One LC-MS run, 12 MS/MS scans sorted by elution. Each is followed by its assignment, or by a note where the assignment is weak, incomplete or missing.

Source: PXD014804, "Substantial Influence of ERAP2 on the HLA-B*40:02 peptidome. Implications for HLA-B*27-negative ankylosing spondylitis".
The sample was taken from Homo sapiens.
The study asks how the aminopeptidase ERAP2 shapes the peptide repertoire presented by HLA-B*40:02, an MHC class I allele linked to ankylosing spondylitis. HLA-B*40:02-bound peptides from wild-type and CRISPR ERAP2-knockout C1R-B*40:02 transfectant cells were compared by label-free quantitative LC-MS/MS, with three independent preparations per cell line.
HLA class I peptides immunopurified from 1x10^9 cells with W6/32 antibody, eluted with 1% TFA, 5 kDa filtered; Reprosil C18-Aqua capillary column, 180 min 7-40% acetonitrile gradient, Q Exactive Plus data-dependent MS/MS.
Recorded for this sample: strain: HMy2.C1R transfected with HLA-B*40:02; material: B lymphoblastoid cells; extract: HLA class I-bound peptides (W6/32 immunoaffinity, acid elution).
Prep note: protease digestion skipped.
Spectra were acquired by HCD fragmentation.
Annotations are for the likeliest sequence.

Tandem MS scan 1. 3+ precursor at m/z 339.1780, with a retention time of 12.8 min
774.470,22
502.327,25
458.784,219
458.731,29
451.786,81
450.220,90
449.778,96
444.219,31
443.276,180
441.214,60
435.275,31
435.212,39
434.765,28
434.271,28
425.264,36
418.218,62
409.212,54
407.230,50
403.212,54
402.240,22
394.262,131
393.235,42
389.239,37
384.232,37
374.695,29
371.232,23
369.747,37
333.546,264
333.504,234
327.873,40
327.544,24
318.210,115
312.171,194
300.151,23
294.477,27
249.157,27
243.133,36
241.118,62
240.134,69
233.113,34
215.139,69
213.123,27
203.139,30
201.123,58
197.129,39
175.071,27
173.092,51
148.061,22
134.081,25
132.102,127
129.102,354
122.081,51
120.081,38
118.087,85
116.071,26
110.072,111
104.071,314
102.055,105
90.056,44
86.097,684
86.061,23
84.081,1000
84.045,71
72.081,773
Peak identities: 84.08 is imm. K-NH3; 72.08 is imm. V; 86.10 is imm. L/I; 333.50 is prec-NH3(3+); 110.07 is imm. H; 102.06 is imm. E; 118.09 is y(1); 84.05 is imm. E-H2O; 240.13 is b(2)-H2O; 241.12 is b(2)-NH3; 441.21 is b(7)-NH3(2+); 435.21 is y(7)-H2O(2+); 233.11 is y(2); 444.22 is y(7)(2+); 371.23 is b(3)
Interpretation: KEIM[+15.9949]KHDV
Estimated confidence: 0.90
Precursor error: -4.6 ppm | Intensity explained: 49% | Taxon: Homo sapiens | Order not fixed by the main ion series: E2-I3, M4-H6

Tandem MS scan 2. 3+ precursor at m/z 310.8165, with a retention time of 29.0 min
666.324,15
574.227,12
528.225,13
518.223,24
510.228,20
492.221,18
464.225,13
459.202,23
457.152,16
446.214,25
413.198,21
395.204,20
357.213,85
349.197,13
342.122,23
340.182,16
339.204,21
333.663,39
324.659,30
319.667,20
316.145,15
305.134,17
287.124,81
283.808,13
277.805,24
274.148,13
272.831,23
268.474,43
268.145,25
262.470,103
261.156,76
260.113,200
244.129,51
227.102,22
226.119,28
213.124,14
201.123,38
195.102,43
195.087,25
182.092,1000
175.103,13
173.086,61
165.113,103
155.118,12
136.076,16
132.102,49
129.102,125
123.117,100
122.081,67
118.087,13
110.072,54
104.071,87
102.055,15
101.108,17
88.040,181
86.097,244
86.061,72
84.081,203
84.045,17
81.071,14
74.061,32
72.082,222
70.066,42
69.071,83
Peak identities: 86.10 is imm. L/I; 72.08 is imm. V; 84.08 is imm. K-NH3; 88.04 is imm. D; 357.21 is b(3); 110.07 is imm. H; 244.13 is b(2); 333.66 is b(6)(2+); 201.12 is y(2)-CH4SO; 324.66 is b(6)-H2O(2+); 226.12 is b(2)-H2O; 459.20 is y(4); 342.12 is internal-GHM[+15.9949]; 227.10 is b(2)-NH3; 339.20 is b(3)-H2O; 510.23 is y(5)-CH4SO; 395.20 is y(4)-CH4SO; 101.11 is a(1); 340.18 is b(3)-NH3; 457.15 is internal-DGHM[+15.9949]; 666.32 is b(6); 118.09 is y(1); 574.23 is y(5)
Interpretation: KDIDGHM[+15.9949]V
Estimated confidence: 0.99
Precursor error: +0.0 ppm | Intensity explained: 33% | Taxon: Homo sapiens | Order not fixed by the main ion series: K1-D2, G5-H6

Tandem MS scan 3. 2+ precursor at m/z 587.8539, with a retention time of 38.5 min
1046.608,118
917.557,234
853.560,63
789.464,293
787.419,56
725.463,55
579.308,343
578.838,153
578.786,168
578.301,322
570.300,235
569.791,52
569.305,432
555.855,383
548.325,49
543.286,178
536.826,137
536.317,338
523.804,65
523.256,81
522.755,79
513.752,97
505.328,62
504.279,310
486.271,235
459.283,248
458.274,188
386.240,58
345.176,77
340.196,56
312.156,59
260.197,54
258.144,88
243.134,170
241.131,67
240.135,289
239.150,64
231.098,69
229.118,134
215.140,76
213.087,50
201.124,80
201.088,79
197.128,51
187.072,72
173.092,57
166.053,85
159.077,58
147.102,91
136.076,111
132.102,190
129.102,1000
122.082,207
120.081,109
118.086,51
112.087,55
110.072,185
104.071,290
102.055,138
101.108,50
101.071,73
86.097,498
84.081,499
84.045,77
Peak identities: 84.08 is imm. K-NH3; 86.10 is imm. L/I; 555.86 is prec-CH4SO(2+); 789.46 is y(7); 240.14 is b(2)-H2O; 459.28 is y(8)(2+); 917.56 is y(8); 102.06 is imm. E; 1046.61 is y(9); 258.14 is b(2); 166.05 is y(1); 84.05 is imm. E-H2O; 215.14 is y(2)-CH4SO; 523.80 is y(9)(2+); 853.56 is y(8)-CH4SO; 505.33 is b(9)(2+); 386.24 is b(3); 725.46 is y(7)-CH4SO; 112.09 is imm. R-NH3; 101.11 is a(1); 548.33 is y(4)
Interpretation: KEKGAIRLLM[+15.9949]
Estimated confidence: 0.99
Precursor error: +2.5 ppm | Intensity explained: 34% | Taxon: Homo sapiens | Order not fixed by the main ion series: G4-I6, R7-L9

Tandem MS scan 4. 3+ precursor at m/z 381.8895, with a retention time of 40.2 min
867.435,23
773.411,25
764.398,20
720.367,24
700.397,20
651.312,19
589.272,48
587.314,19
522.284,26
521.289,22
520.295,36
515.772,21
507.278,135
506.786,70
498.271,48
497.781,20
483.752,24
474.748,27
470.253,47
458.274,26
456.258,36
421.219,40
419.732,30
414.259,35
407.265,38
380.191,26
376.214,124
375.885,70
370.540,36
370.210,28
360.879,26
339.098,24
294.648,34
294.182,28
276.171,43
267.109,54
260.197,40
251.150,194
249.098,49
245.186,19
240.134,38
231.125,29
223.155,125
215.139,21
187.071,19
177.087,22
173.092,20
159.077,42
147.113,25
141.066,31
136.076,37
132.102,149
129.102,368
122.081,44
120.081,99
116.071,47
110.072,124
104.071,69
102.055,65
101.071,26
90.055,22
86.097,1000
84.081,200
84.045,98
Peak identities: 86.10 is imm. L/I; 84.08 is imm. K-NH3; 251.15 is internal-HI; 132.10 is y(1); 223.16 is internal-HI-CO; 110.07 is imm. H; 376.21 is prec-NH3(3+); 120.08 is imm. F; 84.05 is imm. E-H2O; 506.79 is b(8)(2+); 375.89 is prec-H2O(3+); 102.06 is imm. E; 498.27 is b(8)-NH3(2+); 276.17 is internal-FK; 260.20 is y(2); 407.27 is y(3); 101.07 is a(1); 720.37 is b(6)-NH3; 867.44 is b(7)-NH3; 497.78 is b(8)-H2O(2+)
Interpretation: QETKHIFKI
Estimated confidence: 0.75

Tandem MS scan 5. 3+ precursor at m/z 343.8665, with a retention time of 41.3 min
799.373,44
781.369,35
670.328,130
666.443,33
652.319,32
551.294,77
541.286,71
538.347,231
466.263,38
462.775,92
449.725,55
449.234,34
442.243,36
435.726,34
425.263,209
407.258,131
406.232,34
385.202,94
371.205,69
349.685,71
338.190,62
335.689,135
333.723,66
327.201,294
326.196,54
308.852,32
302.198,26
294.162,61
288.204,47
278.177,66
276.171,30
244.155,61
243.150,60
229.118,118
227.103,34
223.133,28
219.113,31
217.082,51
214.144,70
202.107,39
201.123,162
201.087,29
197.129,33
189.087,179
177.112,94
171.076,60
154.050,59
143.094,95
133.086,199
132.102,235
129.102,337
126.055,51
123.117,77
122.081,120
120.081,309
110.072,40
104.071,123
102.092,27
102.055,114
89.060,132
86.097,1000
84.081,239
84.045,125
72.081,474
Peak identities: 86.10 is imm. L/I; 120.08 is imm. F; 84.08 is imm. K-NH3; 132.10 is y(1); 538.35 is y(4); 425.26 is y(3); 84.05 is imm. E-H2O; 102.06 is imm. E; 338.19 is prec-NH3(3+); 294.16 is b(5)-H2O(2+); 288.20 is y(2); 110.07 is imm. H; 442.24 is y(7)-H2O(2+)
Interpretation: KESFLHRL
Estimated confidence: 0.98
Precursor error: +0.9 ppm | Intensity explained: 37% | Taxon: Homo sapiens | Order not fixed by the main ion series: K1-F4

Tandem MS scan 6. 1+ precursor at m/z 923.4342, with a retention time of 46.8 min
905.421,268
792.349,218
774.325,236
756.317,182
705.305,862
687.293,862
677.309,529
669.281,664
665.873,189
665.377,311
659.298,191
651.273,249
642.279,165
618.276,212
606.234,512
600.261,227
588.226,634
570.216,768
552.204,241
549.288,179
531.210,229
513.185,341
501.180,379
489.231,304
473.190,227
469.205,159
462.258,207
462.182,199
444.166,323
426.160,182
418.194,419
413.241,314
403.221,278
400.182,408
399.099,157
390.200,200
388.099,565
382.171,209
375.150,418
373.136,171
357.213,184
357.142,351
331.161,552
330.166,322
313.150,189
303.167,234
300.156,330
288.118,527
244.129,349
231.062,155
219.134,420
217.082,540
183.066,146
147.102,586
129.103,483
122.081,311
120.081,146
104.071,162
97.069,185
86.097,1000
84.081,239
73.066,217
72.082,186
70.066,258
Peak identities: 86.10 is imm. L/I; 705.31 is b(8); 687.29 is b(8)-H2O; 588.23 is b(7)-H2O; 331.16 is internal-SSGV; 217.08 is b(2); 677.31 is a(8); 288.12 is b(3); 606.23 is b(7); 219.13 is y(2); 375.15 is b(4); 244.13 is internal-SGV; 905.42 is prec-H2O; 774.33 is b(9)-H2O; 531.21 is b(6)-H2O; 462.26 is y(5); 462.18 is b(5); 72.08 is imm. V; 357.21 is y(4)-H2O; 549.29 is y(6)
Interpretation: SEASSSGVSL
Estimated confidence: 0.99
Precursor error: +2.8 ppm | Intensity explained: 41% | Taxon: Homo sapiens | Order not fixed by the main ion series: S1-E2, S6-G7, S9-L10

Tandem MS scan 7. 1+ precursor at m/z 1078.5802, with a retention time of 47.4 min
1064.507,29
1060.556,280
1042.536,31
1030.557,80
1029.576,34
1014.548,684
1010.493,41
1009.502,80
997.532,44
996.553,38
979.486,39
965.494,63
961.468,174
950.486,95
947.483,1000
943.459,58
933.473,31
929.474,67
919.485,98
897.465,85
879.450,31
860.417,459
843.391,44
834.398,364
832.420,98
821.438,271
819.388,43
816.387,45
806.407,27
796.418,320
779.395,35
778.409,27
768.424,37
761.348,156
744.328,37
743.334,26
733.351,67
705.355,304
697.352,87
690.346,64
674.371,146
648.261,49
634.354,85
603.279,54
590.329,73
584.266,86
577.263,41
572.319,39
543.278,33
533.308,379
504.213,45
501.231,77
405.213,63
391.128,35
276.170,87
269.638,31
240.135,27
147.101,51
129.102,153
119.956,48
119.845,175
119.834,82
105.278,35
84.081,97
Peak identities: 947.48 is b(8); 533.31 is b(4); 834.40 is b(7); 705.36 is b(6); 1060.56 is prec-H2O; 821.44 is y(7); 674.37 is y(6); 919.49 is a(8); 84.08 is imm. K-NH3; 950.49 is y(8); 276.17 is internal-FK; 590.33 is b(5); 929.47 is b(8)-H2O; 405.21 is b(3); 816.39 is b(7)-H2O; 572.32 is b(5)-H2O; 806.41 is a(7)
Interpretation: KEFKGDEIL
Estimated confidence: 0.99
Precursor error: +2.1 ppm | Intensity explained: 45% | Taxon: Homo sapiens | Order not fixed by the main ion series: none

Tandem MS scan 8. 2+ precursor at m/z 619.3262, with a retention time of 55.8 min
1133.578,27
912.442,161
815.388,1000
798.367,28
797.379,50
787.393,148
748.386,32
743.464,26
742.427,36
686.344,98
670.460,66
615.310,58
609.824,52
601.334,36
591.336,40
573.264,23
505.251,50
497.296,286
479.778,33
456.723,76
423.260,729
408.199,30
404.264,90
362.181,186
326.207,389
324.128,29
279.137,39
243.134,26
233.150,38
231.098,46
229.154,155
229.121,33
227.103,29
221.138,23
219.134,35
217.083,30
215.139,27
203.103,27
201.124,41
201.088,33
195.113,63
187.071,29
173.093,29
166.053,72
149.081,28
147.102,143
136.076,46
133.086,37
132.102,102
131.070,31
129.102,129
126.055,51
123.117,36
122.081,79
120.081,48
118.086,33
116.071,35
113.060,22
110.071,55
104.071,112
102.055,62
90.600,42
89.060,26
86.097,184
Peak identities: 815.39 is b(7); 423.26 is y(4); 326.21 is y(3); 86.10 is imm. L/I; 912.44 is b(8); 229.15 is y(2); 787.39 is a(7); 132.10 is y(1); 686.34 is b(6); 456.72 is b(8)(2+); 195.11 is internal-PP; 102.06 is imm. E; 615.31 is b(5); 797.38 is b(7)-H2O; 505.25 is b(9)(2+); 201.12 is internal-LS; 201.09 is internal-EA; 408.20 is b(7)(2+); 217.08 is internal-SE; 227.10 is internal-EP; 173.09 is internal-EA-CO; 798.37 is b(7)-NH3; 215.14 is internal-EL-CO; 243.13 is internal-EL
Interpretation: RELSEAEPPPL
Estimated confidence: 0.99
Precursor error: +2.3 ppm | Intensity explained: 61% | Taxon: Homo sapiens | Order not fixed by the main ion series: R1-E5

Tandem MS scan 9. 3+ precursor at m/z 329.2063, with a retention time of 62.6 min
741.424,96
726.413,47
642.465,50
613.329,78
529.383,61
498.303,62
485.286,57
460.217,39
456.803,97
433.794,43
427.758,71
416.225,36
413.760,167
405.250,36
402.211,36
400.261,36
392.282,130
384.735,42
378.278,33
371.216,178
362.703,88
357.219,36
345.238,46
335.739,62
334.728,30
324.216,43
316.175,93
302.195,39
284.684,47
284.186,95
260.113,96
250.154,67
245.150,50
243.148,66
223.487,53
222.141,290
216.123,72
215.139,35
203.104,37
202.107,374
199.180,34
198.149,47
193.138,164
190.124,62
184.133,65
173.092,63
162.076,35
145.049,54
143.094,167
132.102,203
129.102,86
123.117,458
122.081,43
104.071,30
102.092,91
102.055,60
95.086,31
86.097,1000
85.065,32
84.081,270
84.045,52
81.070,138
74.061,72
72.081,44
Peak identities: 86.10 is imm. L/I; 84.08 is imm. K-NH3; 132.10 is y(1); 371.22 is b(6)(2+); 741.42 is b(6); 362.70 is b(6)-NH3(2+); 427.76 is b(7)(2+); 498.30 is internal-LRVE; 102.06 is imm. E; 84.05 is imm. E-H2O; 72.08 is imm. V
Interpretation: KDLRVELL
Estimated confidence: 0.90
Precursor error: +0.3 ppm | Intensity explained: 33% | Taxon: Homo sapiens | Order not fixed by the main ion series: K1-E6

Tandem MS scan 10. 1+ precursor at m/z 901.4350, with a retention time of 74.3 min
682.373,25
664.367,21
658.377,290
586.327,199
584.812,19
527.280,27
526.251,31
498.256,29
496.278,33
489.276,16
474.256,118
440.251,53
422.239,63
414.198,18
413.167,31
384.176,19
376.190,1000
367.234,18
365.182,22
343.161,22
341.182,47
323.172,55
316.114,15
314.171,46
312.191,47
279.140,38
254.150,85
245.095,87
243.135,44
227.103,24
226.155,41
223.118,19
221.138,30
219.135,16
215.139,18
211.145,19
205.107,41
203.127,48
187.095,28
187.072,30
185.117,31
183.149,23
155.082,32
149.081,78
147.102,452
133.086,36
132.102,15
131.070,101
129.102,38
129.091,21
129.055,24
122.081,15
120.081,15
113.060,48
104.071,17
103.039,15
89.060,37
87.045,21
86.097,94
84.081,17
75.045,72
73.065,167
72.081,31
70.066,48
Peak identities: 376.19 is y(3); 586.33 is y(5); 86.10 is imm. L/I; 70.07 is imm. P; 312.19 is y(3)-CH4SO; 279.14 is y(2); 413.17 is b(4); 526.25 is b(5); 187.07 is b(2); 498.26 is a(5); 215.14 is y(2)-CH4SO; 489.28 is y(4); 316.11 is b(3); 132.10 is y(1)
Interpretation: GEEPLPM[+15.9949]L
Estimated confidence: 0.99
Precursor error: +1.6 ppm | Intensity explained: 38% | Taxon: Homo sapiens | Order not fixed by the main ion series: G1-E2

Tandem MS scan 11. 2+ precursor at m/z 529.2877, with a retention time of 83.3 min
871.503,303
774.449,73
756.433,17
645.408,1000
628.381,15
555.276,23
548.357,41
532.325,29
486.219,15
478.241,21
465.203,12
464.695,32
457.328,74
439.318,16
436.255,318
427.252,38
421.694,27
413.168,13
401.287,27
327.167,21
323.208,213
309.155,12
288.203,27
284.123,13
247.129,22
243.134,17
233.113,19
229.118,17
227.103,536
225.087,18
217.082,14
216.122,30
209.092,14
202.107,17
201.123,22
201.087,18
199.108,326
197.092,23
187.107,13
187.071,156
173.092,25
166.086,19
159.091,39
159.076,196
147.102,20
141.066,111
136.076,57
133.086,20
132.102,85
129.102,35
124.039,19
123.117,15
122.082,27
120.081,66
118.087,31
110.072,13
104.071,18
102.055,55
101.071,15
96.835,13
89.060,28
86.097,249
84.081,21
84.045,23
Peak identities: 645.41 is y(5); 227.10 is internal-EP; 199.11 is internal-EP-CO; 436.26 is y(7)(2+); 871.50 is y(7); 86.10 is imm. L/I; 323.21 is y(5)(2+); 159.08 is a(2); 187.07 is b(2); 132.10 is y(1); 774.45 is y(6); 120.08 is imm. F; 102.06 is imm. E; 548.36 is y(4); 427.25 is y(7)-H2O(2+); 288.20 is y(2); 401.29 is y(3); 84.05 is imm. E-H2O; 756.43 is y(6)-H2O; 628.38 is y(5)-NH3; 209.09 is internal-EP-H2O; 413.17 is b(4); 284.12 is b(3)
Interpretation: GEPEPFLRL
Estimated confidence: 0.99
Precursor error: +0.4 ppm | Intensity explained: 79% | Taxon: Homo sapiens | Order not fixed by the main ion series: G1-E2

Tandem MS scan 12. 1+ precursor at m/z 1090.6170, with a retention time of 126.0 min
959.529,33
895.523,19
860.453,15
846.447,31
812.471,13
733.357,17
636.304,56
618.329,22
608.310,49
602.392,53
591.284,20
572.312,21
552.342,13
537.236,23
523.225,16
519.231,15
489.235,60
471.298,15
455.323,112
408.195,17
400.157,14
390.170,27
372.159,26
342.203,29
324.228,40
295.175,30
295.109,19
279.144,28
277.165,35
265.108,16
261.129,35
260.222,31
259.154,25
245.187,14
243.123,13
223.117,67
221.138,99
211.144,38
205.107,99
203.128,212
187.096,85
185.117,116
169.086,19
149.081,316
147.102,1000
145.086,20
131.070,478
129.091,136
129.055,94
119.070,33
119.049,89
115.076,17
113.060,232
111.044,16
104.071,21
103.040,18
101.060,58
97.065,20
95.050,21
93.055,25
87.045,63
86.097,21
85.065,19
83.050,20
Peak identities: 455.32 is y(4); 489.24 is b(4); 636.30 is b(5); 602.39 is y(5); 608.31 is a(5); 959.53 is b(8); 846.45 is b(7); 342.20 is b(3); 86.10 is imm. L/I; 572.31 is b(5)-CH4SO; 733.36 is b(6); 245.19 is y(2)
Interpretation: VELM[+15.9949]FPLLL
Estimated confidence: 0.90
Precursor error: -4.3 ppm | Intensity explained: 11% | Taxon: Homo sapiens | Order not fixed by the main ion series: V1-L3